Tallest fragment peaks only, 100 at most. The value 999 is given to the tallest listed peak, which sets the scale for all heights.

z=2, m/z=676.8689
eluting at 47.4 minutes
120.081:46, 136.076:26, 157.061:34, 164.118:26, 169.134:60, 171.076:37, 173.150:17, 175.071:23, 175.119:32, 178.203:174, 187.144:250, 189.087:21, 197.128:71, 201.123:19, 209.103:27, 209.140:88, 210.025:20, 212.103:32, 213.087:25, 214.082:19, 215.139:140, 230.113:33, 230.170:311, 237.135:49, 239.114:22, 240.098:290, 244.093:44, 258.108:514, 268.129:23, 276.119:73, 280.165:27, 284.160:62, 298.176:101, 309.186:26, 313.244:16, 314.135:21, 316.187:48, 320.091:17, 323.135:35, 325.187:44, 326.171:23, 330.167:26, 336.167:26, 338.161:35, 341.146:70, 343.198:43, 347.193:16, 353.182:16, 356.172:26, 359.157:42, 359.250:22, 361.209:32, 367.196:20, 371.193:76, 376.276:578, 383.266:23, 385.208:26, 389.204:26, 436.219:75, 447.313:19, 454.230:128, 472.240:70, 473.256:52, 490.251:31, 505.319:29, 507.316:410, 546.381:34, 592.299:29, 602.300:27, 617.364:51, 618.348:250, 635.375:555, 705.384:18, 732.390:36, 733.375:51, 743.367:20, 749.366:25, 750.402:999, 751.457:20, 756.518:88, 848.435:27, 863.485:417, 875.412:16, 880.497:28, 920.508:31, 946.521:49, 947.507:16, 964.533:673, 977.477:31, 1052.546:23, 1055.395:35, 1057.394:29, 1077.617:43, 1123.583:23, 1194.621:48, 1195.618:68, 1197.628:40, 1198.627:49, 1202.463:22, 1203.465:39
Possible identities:
- SSTITIDQMK[TMT6plex] 0.99
Modifications: a TMT 6/10/11-plex tag on K10
Calculated monoisotopic mass: 1351.7220 Da
Mass error: +0.9 ppm
Matched intensity: 69%
Backbone bonds with an ion: 8 of 9
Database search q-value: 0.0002
Taxon: Mus musculus
Precursor neutral mass: 1351.723 Da
Matched peaks:
157.061: b2-H2O
171.076: internal-ST-H2O
175.071: b2
187.144: internal-TI-CO
189.087: internal-ST
197.128: internal-TI-H2O
215.139: internal-TI
230.170: intact tag
244.093: internal-DQ
258.108: b3-H2O
276.119: b3
298.176: internal-TIT-H2O
316.187: internal-TIT
330.167: internal-TID
359.250: y1-NH3
361.209: a4
371.193: b4-H2O
376.276: y1
389.204: b4
472.240: b5-H2O
490.251: b5
507.316: y2
617.364: y3-H2O
618.348: y3-NH3
635.375: y3
732.390: y4-H2O
733.375: y4-NH3
750.402: y4
863.485: y5
946.521: y6-H2O
947.507: y6-NH3
964.533: y6
1077.617: y7

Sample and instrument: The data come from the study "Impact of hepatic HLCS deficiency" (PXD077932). Sample origin: Mus musculus. Conditions of this sample: run type: fraction series; material: liver; genotype: Hlcs floxed; time: 24 h fasted; tmt mix: eGFP-injected control and iCre-injected Hlcs liver knockout; fraction: 19. The protein sample was treated with trypsin for digestion. Mass spectrometer Orbitrap Fusion Lumos, fragmentation HCD.